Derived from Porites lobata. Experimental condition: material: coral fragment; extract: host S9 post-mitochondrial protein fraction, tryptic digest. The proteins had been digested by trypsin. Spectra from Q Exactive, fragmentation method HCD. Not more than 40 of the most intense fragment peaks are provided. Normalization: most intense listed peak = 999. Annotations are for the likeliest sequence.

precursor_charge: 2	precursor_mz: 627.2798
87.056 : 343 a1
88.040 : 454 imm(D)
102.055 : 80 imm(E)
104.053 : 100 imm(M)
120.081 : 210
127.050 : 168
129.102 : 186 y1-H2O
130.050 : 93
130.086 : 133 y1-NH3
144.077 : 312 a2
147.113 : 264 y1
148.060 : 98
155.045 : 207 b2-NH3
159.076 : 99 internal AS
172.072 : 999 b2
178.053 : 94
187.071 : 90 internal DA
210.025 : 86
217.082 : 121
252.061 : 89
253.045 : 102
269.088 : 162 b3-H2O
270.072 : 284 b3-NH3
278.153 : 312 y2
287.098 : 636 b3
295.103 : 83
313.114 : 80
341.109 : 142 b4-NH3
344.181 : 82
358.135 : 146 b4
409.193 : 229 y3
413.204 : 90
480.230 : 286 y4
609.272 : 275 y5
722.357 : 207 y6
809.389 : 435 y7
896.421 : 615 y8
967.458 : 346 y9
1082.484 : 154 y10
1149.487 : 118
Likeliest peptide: NGDASSLEAMMK
How sure: high, 99%
Theoretical neutral mass: 1252.5428 Da
Mass error: +1.8 ppm
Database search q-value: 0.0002
Residues whose order the peaks leave open: N1-G2